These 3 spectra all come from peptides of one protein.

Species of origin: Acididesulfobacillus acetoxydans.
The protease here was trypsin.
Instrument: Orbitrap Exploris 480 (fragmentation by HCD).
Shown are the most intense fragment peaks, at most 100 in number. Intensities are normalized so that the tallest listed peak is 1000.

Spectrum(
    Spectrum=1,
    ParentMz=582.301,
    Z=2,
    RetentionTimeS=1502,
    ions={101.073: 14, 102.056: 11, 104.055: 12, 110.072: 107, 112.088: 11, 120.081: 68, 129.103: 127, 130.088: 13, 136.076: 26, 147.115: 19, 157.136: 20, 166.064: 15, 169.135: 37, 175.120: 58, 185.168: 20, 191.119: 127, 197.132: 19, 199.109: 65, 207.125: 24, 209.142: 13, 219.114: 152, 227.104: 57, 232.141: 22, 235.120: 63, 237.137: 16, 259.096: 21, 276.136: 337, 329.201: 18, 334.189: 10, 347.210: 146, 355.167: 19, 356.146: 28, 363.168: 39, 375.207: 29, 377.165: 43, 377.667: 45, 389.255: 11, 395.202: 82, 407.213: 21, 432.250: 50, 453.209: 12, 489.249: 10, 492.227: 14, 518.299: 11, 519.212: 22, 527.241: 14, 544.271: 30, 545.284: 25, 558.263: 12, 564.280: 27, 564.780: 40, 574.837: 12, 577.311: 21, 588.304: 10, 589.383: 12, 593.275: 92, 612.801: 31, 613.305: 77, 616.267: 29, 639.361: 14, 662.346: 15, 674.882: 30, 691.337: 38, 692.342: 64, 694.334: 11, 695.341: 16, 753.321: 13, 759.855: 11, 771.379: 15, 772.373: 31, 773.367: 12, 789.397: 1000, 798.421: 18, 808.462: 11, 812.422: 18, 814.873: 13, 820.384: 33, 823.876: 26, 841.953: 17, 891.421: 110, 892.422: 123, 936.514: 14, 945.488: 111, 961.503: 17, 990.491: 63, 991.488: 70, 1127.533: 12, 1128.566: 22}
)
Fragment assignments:
175.120  y1 +R
232.141  y2 +G
492.227  y4 +ME
593.275  y5 +T
692.342  y6 +V
789.397  y7 +P
395.202  y7++
945.488  y9 +GV
219.114  b2 +AF
276.136  b3 +G
375.207  b4 +V
771.379  y7-H2O
772.373  y7-NH3
191.119  a2
347.210  a4
169.135  VP-CO internal
197.132  VP internal
558.263  PVTME internal
102.056  imm. E
104.055  imm. M
112.088  imm. R-NH3
120.081  imm. F
First choice: AFGVPVTMEGR - 99%

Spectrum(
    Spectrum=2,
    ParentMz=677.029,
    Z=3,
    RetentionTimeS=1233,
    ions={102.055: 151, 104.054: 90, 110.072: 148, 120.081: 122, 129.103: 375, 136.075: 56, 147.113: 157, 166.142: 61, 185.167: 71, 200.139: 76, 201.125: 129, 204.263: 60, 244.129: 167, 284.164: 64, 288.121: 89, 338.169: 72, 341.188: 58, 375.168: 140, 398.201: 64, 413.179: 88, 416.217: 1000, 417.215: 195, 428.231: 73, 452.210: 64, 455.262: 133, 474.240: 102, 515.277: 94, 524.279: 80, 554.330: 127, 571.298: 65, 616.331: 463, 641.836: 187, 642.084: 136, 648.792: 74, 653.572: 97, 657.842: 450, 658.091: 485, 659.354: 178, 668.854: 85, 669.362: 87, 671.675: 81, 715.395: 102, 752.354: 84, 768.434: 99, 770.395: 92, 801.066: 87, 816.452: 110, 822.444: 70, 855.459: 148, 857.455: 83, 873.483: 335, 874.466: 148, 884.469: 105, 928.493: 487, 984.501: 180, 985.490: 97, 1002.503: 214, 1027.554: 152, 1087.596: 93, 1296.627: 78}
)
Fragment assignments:
147.113  y1 +K
416.217  y4 +PGD
515.277  y5 +V
616.331  y6 +T
715.395  y7 +V
816.452  y8 +T
873.483  y9 +G
1002.503  y10 +E
244.129  b3 +SGV
375.168  b4 +M
474.240  b5 +V
857.455  b9
928.493  b10 +A
1027.554  b11 +V
657.842  b14++ +EGT
884.469  b19++
129.103  y1-H2O
398.201  y4-H2O
855.459  y9-H2O
428.231  y9-H2O++
984.501  y10-H2O
985.490  y10-NH3
341.188  b7-H2O++
201.125  TV internal
288.121  EGT internal
102.055  imm. E
104.054  imm. M
First choice: SGVMVKPASAVEGTVTVPGDK - 99%

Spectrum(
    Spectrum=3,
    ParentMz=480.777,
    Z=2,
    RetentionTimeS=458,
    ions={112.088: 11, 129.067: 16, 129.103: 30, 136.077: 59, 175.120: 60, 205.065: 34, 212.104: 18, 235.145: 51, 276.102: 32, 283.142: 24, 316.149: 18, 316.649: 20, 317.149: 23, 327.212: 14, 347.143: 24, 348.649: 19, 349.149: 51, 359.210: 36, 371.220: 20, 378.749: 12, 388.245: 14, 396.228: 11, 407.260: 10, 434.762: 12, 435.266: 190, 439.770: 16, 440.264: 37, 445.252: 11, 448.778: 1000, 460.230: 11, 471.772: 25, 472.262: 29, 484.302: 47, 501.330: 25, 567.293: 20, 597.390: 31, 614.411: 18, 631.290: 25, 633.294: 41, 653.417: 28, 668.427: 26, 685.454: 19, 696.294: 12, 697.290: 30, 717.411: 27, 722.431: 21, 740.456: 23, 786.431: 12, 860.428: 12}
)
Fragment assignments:
175.120  y1 +R
388.245  y3 +GR
501.330  y4 +I
614.411  y5 +I
685.454  y6 +A
378.749  y7++ +A
407.260  y8++ +G
205.065  b2 +M[+15.9949]G
276.102  b3 +A
347.143  b4 +A
460.230  b5 +I
786.431  b8 +IGR
371.220  y3-NH3
484.302  y4-NH3
597.390  y5-NH3
668.427  y6-NH3
212.104  b3-CH4SO
283.142  b4-CH4SO
396.228  b5-CH4SO
448.778  prec-CH4SO++
471.772  prec-H2O++
472.262  prec-NH3++
112.088  imm. R-NH3
First choice: M[+15.9949]GAAIIGRR - 99%

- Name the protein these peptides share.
  3-phosphoshikimate 1-carboxyvinyltransferase (aroA, A0A8S0W8S4).

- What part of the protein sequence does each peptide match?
  SGVMVKPASAVEGTVTVPGDK (2-22), MGAAIIGRR (134-142), AFGVPVTMEGR (203-213).

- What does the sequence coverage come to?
  They cover 41 of 429 residues (10%).